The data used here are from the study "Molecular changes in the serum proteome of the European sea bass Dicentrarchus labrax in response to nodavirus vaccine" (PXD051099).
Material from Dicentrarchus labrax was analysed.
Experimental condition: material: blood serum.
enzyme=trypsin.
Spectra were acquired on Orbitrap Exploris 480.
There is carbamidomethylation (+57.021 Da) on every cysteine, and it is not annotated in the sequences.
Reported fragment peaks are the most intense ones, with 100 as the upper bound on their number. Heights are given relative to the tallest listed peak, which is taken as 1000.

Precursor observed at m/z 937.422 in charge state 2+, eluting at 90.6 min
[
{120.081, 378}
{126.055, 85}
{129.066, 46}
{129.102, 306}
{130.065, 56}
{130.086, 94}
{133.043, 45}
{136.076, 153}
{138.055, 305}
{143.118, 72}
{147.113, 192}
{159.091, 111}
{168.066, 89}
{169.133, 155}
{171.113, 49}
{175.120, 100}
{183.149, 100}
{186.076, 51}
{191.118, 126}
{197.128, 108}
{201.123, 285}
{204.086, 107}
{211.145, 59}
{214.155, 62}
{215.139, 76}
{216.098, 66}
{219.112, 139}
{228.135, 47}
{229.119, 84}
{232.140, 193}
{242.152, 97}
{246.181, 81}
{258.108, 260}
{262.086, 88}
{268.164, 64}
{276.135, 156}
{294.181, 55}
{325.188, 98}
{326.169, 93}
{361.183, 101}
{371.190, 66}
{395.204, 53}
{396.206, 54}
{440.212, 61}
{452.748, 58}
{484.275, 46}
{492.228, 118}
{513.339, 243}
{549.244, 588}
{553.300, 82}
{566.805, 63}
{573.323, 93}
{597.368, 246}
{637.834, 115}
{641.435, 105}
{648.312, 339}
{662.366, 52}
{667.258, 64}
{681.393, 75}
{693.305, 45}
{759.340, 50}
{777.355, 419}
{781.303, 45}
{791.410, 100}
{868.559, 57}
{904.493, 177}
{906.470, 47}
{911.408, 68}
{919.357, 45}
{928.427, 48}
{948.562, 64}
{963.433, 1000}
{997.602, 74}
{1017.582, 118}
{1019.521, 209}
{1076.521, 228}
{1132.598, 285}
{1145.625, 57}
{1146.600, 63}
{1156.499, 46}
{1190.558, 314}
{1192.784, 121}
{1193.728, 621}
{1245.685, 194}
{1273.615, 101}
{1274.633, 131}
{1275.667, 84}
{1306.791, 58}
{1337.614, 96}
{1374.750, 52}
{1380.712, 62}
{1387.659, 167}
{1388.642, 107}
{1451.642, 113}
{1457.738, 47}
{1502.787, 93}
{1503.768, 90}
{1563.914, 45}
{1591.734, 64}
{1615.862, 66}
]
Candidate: AFGFNM[Oxidation]NIWEVGMEGR [high, 99%]
PTMs: oxidation on M6
Elemental formula: C83H120N22O24S2
Matched intensity: 37%
Protein's organism: Dicentrarchus labrax
Stretches of unproven order: A1-F2
Identified fragments: y(8) 963.43 | y(5) 549.24 | y(7) 777.36 | imm(F) 120.08 | y(6) 648.31 | y(10) 1190.56 | y(9) 1076.52 | y(2) 232.14 | b(3) 276.14 | b(2) 219.11 | a(2) 191.12 | y(4) 492.23 | y(12) 1451.64 | imm(W) 159.09 | y(3) 361.18 | y(1) 175.12 | y(11) 1337.61 | b(8) 911.41 | b(6)-17 667.26 | y(14)-64 1591.73 | y(7)-18 759.34 | precursor-18^2+ 928.43 | b(7)-17 781.30
Probably co-isolated: DIPINHSLELIQELPVQNLKPAVVK [z=3] - y(1) 147.11 | b(2) 229.12 | y(2) 246.18 | b(3) 326.17 | y(5) 513.34 | b(5) 553.30 | y(6) 641.44 | y(8) 868.56 | b(9) 1019.52 | b(10) 1132.60 | b(11) 1245.69 | b(13) 1502.79 | b(14) 1615.86